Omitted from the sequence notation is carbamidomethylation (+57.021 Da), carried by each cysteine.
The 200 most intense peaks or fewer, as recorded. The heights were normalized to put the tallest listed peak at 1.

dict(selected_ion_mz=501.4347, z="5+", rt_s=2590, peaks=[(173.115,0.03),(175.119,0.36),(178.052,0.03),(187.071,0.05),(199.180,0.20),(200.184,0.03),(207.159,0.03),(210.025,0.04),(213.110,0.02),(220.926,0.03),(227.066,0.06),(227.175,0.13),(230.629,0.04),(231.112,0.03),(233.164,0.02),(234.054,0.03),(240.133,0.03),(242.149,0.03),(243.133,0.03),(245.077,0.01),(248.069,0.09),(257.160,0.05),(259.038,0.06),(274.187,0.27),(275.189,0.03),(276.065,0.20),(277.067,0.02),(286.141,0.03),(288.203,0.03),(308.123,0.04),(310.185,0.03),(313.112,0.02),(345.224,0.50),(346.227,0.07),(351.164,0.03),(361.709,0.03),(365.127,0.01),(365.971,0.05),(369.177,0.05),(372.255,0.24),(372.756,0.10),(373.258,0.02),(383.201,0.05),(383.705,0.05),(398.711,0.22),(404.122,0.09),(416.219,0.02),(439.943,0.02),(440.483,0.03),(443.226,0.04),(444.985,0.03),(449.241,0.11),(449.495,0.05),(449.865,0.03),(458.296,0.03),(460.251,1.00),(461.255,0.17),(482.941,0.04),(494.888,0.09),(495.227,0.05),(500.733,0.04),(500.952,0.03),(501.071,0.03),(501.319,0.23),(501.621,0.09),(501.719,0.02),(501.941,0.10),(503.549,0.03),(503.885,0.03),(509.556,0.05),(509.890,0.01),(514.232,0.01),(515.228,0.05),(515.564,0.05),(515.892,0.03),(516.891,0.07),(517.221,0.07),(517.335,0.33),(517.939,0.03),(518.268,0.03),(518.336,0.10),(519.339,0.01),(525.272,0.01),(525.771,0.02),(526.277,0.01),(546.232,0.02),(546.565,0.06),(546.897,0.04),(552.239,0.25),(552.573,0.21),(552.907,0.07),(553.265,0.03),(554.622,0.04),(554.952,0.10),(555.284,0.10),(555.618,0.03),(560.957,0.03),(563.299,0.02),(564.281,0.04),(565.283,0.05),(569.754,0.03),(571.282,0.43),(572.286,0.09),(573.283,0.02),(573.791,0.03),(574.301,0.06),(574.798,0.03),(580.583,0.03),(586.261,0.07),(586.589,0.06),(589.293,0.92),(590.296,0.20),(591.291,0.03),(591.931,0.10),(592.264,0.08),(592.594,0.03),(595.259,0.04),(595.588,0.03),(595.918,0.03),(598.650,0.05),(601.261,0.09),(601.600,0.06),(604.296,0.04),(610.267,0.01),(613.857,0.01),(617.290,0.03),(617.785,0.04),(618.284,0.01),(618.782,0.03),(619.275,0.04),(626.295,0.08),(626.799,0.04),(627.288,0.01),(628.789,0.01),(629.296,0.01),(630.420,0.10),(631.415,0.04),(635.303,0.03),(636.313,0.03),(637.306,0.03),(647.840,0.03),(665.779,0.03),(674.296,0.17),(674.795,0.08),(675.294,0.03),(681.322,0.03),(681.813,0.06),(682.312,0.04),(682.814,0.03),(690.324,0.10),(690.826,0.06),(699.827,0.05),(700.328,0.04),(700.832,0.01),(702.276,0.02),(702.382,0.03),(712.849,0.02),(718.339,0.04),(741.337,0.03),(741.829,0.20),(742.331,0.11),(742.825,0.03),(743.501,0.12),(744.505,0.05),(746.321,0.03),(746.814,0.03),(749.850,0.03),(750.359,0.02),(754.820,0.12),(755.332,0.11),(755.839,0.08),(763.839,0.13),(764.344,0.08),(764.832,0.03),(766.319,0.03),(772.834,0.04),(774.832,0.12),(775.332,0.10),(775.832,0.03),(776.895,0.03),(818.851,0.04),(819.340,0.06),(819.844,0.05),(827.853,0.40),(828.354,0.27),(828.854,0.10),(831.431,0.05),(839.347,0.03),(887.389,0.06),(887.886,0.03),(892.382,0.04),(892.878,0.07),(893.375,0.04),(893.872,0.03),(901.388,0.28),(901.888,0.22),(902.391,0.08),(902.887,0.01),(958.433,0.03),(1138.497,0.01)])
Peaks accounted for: no ion series assigned
Top hit: not identified

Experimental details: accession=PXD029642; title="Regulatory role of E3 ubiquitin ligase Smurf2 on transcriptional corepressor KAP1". The sample was obtained from Homo sapiens. Sample conditions: strain: HEK293T; material: cells; genotype: FLAG-KAP1 overexpression. Proteolysis: trypsin. Instrument and fragmentation method: Q Exactive, HCD.